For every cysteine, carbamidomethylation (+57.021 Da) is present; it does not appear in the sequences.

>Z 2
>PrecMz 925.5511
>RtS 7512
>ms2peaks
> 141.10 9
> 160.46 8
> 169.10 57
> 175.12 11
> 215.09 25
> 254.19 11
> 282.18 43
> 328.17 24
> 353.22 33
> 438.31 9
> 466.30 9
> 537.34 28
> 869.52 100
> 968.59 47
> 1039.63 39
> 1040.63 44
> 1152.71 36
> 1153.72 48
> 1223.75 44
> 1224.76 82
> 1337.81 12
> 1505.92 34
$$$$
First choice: MTLPAIALAVPVIGQLSR
ID confidence: strong, 90%
Calculated mass: 1849.0859 Da
Bond coverage: 6 of 17
Residues whose order the peaks leave open: M1-I6, P11-S17
Matched peaks:
  869.52 y8
  169.10 internal-PA
  968.59 y9
  1223.75 y12
  282.18 internal-LPA
  1039.63 y10
  1152.71 y11
  353.22 internal-PAIA
  537.34 internal-PAIALA
  215.09 b2-H2O
  328.17 b3-H2O
  175.12 y1
  466.30 internal-PAIAL
  141.10 internal-PA-CO

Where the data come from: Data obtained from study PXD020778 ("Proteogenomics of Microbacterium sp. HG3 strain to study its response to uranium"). The origin of the sample is Microbacterium sp. Recorded for this sample: strain: HG3. The digesting enzyme was trypsin. The mass spectrometer was Q Exactive HF.